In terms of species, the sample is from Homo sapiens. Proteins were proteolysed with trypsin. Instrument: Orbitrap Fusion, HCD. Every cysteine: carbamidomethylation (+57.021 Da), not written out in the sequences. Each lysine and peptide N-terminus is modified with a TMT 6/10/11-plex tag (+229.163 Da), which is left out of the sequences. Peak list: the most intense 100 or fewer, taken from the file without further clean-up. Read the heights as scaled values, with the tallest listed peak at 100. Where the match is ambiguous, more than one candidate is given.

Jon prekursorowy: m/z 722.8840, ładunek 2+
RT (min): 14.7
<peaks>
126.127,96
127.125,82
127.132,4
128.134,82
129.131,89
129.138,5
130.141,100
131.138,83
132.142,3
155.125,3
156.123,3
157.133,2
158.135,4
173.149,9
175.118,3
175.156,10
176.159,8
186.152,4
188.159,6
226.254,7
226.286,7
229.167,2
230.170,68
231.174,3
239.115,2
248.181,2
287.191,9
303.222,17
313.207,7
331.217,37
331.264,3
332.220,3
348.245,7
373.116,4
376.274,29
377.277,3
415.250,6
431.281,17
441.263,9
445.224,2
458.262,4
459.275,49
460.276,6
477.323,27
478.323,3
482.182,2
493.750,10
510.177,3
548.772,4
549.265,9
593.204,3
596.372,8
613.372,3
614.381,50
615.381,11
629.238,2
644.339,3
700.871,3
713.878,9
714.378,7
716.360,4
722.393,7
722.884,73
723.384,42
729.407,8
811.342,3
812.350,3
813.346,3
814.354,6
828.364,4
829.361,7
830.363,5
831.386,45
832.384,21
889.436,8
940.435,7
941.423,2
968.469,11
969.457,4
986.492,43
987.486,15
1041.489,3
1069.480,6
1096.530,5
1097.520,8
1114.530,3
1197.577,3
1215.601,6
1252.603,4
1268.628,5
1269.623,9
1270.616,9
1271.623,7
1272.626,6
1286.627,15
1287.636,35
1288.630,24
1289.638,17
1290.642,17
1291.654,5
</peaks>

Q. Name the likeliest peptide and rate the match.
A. TQPCDHTK
Confidence: very high

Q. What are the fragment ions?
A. tag reporter = 126.127; tag reporter = 127.125; tag reporter = 127.132; tag reporter = 128.134; tag reporter = 129.131; tag reporter = 129.138; tag reporter = 130.141; tag reporter = 131.138; tag reporter iso1 = 132.142; whole tag = 230.170; whole tag iso1 = 231.174; HT internal = 239.115; a1 = 303.222; b1 = 331.217; b1 iso1 = 332.220; PCD internal = 373.116; y1 = 376.274; y1 iso1 = 377.277; a2 = 431.281; b2-H2O = 441.263; y5 2+ = 445.224; b2 = 459.275; b2 iso1 = 460.276; y2 = 477.323; y2 iso1 = 478.323; y6 2+ = 493.750; PCDH internal = 510.177; y7-H2O 2+ = 548.772; y7-NH3 2+ = 549.265; y3-H2O = 596.372; y3 = 614.381; y3 iso1 = 615.381; precursor-H2O 2+ = 713.878; precursor-H2O 2+ iso1 = 714.378; b4 = 716.360; precursor 2+ = 722.884; precursor 2+ iso1 = 723.384; y4 = 729.407; b5-NH3 = 814.354; b5 = 831.386; b5 iso1 = 832.384; y5 = 889.436; y6-H2O = 968.469; y6-NH3 = 969.457; y6 = 986.492; a7 = 1041.489; b7 = 1069.480; y7-H2O = 1096.530; y7-NH3 = 1097.520